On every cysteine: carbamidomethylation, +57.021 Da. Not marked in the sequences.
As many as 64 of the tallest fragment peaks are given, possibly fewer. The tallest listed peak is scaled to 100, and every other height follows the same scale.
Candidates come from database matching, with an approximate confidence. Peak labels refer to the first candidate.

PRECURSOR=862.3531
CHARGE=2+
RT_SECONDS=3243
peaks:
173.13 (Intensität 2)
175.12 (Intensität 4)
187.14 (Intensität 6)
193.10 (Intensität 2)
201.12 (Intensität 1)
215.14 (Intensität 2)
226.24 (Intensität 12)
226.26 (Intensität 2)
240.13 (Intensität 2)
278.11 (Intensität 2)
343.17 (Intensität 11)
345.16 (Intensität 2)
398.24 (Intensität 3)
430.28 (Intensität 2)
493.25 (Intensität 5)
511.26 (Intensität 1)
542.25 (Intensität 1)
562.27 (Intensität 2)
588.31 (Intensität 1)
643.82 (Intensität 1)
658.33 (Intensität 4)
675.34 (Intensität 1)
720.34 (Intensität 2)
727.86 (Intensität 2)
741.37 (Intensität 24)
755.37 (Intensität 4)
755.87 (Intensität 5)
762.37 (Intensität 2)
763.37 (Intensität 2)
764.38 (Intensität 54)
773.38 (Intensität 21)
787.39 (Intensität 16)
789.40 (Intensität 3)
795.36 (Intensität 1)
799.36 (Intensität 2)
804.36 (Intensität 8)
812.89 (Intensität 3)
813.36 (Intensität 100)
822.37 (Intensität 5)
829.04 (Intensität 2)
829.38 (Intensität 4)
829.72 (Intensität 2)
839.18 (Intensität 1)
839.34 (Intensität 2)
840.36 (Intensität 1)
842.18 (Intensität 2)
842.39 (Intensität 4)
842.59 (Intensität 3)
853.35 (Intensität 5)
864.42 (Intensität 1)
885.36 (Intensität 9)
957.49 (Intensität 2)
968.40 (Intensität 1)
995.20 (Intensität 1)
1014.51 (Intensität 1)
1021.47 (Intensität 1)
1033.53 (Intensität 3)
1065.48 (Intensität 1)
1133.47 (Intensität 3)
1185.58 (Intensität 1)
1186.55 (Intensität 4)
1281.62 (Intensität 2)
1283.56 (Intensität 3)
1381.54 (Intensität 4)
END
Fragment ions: {"y1 +R": 175.12, "y4 +GNF": 493.25, "y7 +PQS[Phospho]": 885.36, "y11": 1381.54, "b3 +GER": 343.17, "b5 +PA": 511.26, "b6 +F": 658.33, "b7 +T[Phospho]": 839.34, "y5-H3PO4": 562.27, "y7-H3PO4": 787.39, "y8-H3PO4": 968.40, "y11-H3PO4": 1283.56, "y12-H3PO4++": 720.34, "b7-H3PO4": 741.37, "b10-H3PO4": 1133.47, "parent-H3PO4++": 813.36, "parent-H2O++": 853.35}
Top candidate: GERPAFT[Phospho]PQS[Phospho]GNFR
ID confidence: confident
PTMs: phosphorylation on T7 and phosphorylation on S10
Molecular formula: C68H104N22O27P2
Share of listed intensity explained: 50%
Precursor neutral mass: 1722.692 Da

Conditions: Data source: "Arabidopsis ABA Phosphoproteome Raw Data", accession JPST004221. Sample from Arabidopsis thaliana. Sample details: strain: Col-0; genotype: wild type; material: root; treatment: abscisic acid (ABA); dose: 50 µM; time: 0 min; extract: phosphopeptide enrichment (HAMMOC). Protease for the digest: trypsin. Mass spectrometer: Q Exactive. Fragmentation method: HCD.